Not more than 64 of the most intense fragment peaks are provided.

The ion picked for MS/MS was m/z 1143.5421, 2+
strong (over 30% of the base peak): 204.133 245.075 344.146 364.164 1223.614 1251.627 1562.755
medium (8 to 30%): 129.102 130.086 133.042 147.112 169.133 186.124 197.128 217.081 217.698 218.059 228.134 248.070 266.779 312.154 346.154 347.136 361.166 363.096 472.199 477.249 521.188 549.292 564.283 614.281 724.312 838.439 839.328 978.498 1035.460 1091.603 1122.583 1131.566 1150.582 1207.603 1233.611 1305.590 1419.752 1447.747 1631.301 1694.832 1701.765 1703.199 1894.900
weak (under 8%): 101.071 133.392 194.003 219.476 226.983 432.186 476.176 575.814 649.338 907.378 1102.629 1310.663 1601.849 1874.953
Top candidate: DEVQLPRGPSATPVDC[+57.0215]SLC[+57.0215]GK, 0.99
Modified residues: carbamidomethylation on C16 and carbamidomethylation on C19; Elemental formula: C94H156N28O34S2; Bonds covered: 13 of 20; Order not shown by the fragments: D1-E2, L5-R7, G8-A11, P13-V14
Peak identities:
- immonium Q, 101.07
- y1-H2O, 129.10
- y1-NH3, 130.09
- immonium C(cam), 133.04
- y1, 147.11
- internal PV-CO, 169.13
- y2-H2O, 186.12
- internal PV, 197.13
- y2, 204.13
- a2, 217.08
- internal C[+57.0215]G, 218.06
- internal VQ, 228.13
- b2, 245.08
- internal C[+57.0215]S, 248.07
- internal PVD, 312.15
- b3, 344.15
- y3-H2O, 346.15
- y3-NH3, 347.14
- internal DC[+57.0215]S, 363.10
- y3, 364.16
- b4, 472.20
- internal DC[+57.0215]SL, 476.18
- y4, 477.25
- y5, 564.28
- y6, 724.31
- b7, 838.44
- y7, 839.33
- y9, 1035.46
- a11, 1122.58
- b11, 1150.58
- b12-H2O, 1233.61
- b12, 1251.63
- a14, 1419.75
- b14, 1447.75
- b15, 1562.76

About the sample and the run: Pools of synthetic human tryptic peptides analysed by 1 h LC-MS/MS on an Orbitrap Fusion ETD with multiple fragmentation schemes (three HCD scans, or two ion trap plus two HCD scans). Sample details: run type: standard. The method of fragmentation was HCD. Source: synthetic peptides.